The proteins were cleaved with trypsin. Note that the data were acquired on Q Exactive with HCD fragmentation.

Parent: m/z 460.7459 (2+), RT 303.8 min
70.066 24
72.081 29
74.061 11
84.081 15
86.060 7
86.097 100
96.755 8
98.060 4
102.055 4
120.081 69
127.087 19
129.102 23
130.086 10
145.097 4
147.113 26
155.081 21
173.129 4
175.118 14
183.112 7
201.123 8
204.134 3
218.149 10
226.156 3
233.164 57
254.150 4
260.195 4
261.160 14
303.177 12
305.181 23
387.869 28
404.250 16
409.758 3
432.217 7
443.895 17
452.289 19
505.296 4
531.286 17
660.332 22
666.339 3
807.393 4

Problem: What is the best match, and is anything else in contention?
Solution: LFEVEQR
ID confidence: almost certain, 99%

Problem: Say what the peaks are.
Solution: [(72.081, "imm V"), (86.097, "imm L/I"), (102.055, "imm E"), (120.081, "imm F"), (175.118, "y1"), (233.164, "a2"), (261.160, "b2"), (303.177, "y2"), (432.217, "y3"), (531.286, "y4"), (660.332, "y5"), (807.393, "y6")]